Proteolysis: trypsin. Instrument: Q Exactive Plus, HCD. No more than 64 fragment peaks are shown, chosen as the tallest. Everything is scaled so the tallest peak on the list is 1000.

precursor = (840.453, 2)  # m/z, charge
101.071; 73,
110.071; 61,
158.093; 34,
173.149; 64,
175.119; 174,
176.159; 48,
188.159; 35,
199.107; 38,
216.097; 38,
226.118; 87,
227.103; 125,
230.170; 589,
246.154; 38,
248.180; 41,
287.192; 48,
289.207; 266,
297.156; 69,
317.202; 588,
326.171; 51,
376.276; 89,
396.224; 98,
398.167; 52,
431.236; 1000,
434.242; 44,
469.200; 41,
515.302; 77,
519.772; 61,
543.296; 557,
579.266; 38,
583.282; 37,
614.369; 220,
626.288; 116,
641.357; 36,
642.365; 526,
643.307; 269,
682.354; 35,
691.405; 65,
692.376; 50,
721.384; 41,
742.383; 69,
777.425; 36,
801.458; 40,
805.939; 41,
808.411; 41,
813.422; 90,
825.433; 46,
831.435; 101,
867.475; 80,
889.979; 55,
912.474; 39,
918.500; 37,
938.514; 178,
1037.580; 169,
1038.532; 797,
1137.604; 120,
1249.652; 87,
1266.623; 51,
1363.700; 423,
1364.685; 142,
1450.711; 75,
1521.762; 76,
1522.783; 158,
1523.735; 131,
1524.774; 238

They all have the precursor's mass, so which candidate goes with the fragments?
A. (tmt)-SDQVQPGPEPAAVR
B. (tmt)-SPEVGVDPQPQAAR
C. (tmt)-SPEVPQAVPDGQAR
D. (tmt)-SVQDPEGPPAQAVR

C
Number of matched b and y ions: 6 for A, 11 for B, 18 for C and 4 for D.

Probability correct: 99%
Identified fragments: 101.07 is imm. Q, 158.09 is y1-NH3, 175.12 is y1, 199.11 is internal-PE-CO, 226.12 is internal-PQ, 227.10 is internal-PE, 230.17 is cleaved tag, 246.15 is y2, 289.21 is a1, 297.16 is internal-PQA, 317.20 is b1, 326.17 is internal-PEV, 396.22 is internal-VPQA, 398.17 is internal-PDGQ, 431.24 is y4, 469.20 is internal-PDGQA, 515.30 is a3, 519.77 is y10++, 543.30 is b3, 614.37 is a4, 626.29 is y6-NH3, 642.37 is b4, 643.31 is y6, 682.35 is y13++, 742.38 is y7, 813.42 is y8, 831.44 is parent-H2O++, 867.48 is b6, 938.51 is b7, 1037.58 is b8, 1038.53 is y10, 1137.60 is y11, 1249.65 is b10, 1363.70 is y13